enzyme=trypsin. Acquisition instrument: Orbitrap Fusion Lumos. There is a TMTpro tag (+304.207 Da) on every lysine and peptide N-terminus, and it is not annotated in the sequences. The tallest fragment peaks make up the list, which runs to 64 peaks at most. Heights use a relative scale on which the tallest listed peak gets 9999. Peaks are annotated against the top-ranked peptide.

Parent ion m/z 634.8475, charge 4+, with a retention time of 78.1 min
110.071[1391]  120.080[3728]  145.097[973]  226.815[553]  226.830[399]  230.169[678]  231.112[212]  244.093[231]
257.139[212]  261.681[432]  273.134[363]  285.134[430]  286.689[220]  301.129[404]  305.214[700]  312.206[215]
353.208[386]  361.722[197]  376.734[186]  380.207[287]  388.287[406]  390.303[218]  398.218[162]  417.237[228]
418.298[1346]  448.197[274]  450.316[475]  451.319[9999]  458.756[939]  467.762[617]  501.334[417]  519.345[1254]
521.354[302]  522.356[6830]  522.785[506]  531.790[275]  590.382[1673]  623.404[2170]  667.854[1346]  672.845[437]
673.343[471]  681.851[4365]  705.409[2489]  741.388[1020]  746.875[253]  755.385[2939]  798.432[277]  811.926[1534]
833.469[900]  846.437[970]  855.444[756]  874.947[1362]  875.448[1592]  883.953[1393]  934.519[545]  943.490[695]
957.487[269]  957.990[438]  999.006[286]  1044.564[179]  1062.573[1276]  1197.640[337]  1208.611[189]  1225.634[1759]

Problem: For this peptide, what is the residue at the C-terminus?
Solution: Lysine, i.e. K.

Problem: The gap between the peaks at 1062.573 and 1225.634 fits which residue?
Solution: Difference 163.061, in line with tyrosine (Y) (residue mass 163.063).

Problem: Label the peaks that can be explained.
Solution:
- immonium H, 110.071
- immonium F, 120.080
- int(DQ), 244.093
- int(HF-28), 257.139
- y2^2+, 261.681
- int(YH-28), 273.134
- int(HF), 285.134
- int(YH), 301.129
- whole tag, 305.214
- y3^2+, 312.206
- y4-18^2+, 376.734
- a1, 390.303
- int(HFL), 398.218
- b1, 418.298
- int(YHF), 448.197
- y1, 451.319
- b2-18, 501.334
- b2, 519.345
- y2, 522.356
- b3, 590.382
- y3, 623.404
- b9-18^2+, 672.845
- y15^3+, 673.343
- b9^2+, 681.851
- b4, 705.409
- b10-17^2+, 746.875
- b10^2+, 755.385
- b11^2+, 811.926
- b5, 833.469
- b12-18^2+, 846.437
- b12^2+, 855.444
- b13-18^2+, 874.947
- b13-17^2+, 875.448
- b13^2+, 883.953
- b6, 934.519
- b14^2+, 957.487
- b14^2+ 13C, 957.990
- b15-18^2+, 999.006
- b7-18, 1044.564
- b7, 1062.573
- a8, 1197.640
- b8-17, 1208.611
- b8, 1225.634

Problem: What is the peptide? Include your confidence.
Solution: LTADQTQYHFLSGFTAK, secure, 99%

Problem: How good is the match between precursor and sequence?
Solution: Calc. m/z 634.8477, error -0.4 ppm.